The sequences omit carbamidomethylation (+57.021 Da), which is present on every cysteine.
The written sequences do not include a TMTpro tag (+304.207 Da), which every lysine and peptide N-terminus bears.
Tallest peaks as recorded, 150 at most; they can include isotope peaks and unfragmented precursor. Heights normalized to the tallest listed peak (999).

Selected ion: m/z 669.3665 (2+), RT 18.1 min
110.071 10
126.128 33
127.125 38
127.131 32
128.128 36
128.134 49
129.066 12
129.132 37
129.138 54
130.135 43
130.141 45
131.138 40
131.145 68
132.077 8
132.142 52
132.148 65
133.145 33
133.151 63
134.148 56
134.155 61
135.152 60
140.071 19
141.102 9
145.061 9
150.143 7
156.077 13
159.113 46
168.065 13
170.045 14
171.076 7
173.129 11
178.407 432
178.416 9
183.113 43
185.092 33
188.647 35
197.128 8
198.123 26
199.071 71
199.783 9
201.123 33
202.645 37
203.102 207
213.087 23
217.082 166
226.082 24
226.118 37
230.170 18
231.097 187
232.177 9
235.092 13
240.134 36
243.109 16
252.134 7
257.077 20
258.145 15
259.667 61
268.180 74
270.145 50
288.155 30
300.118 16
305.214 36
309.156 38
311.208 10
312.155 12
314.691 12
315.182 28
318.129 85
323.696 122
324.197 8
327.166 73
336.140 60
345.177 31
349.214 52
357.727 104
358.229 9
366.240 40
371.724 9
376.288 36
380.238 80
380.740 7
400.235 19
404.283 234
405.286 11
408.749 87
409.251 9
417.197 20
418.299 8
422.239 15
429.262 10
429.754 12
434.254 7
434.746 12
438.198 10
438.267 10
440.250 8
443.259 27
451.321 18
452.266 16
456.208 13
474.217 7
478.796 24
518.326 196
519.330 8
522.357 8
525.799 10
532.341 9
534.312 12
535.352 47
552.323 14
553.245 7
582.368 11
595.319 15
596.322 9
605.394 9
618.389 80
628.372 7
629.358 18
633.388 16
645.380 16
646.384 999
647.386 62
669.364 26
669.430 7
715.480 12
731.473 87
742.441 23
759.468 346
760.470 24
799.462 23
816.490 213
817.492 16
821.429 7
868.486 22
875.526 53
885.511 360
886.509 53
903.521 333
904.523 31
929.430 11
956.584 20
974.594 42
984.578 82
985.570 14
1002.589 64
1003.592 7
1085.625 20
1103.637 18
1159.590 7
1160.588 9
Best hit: VNQIGSVTES [0.99]
Elemental formula: C50[13C]7H97N13[15N]2O21; Theoretical neutral mass: 1336.7159 Da; Matched intensity: 70%; Bonds covered: 8 of 9; Measured neutral mass: 1336.718 Da; Cleavage: one end was not made by the enzyme
Marked peaks: b(3) at 646.384, b(6)-H2O at 885.511, b(4) at 759.468, b(6) at 903.521, b(1) at 404.283, b(5) at 816.490, internal TE-CO at 203.102, b(2) at 518.326, internal TE at 231.097, y(2)-H2O at 217.082, a(4) at 731.473, y(3)-H2O at 318.129, b(7)-H2O at 984.578, a(3) at 618.389, reporter ion at 131.145, reporter ion at 132.148, b(7) at 1002.589, reporter ion at 133.151, b(3) 13C at 647.386, reporter ion at 134.155, reporter ion at 135.152, y(3) at 336.140, reporter ion at 134.148, reporter ion at 129.138, a(6) at 875.526, b(6)-H2O 13C at 886.509, reporter ion at 132.142, internal SVT-H2O at 270.145, reporter ion at 128.134, reporter ion at 130.141, reporter ion at 130.135, internal VT-H2O at 183.113, a(7) at 974.594, reporter ion at 131.138, reporter ion at 127.125, reporter ion at 129.132, internal IGS-H2O at 240.134, cleaved tag at 305.214, a(1) at 376.288, reporter ion at 128.128, reporter ion at 126.128, internal VT at 201.123, reporter ion at 133.145, reporter ion at 127.131, b(6) 13C at 904.523, internal GSVT at 345.177, internal SVT at 288.155, parent++ at 669.364, b(4) 13C at 760.470, b(5)-NH3 at 799.462, internal TE-H2O at 213.087, b(4)-NH3 at 742.441, b(8)-H2O at 1085.625, y(4)-H2O at 417.197, b(8) at 1103.637, b(3)-NH3 at 629.358, b(5) 13C at 817.492, internal NQ at 243.109, internal IGS at 258.145, y(2) at 235.092, internal VT-CO at 173.129, b(1) 13C at 405.286, internal GS at 145.061, b(2) 13C at 519.330, b(7) 13C at 1003.592, b(3)-H2O at 628.372

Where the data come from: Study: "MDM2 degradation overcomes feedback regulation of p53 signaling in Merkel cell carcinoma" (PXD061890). Sampled organism(s): Homo sapiens. Digestion enzyme: trypsin. Measured on Orbitrap Fusion Lumos (HCD).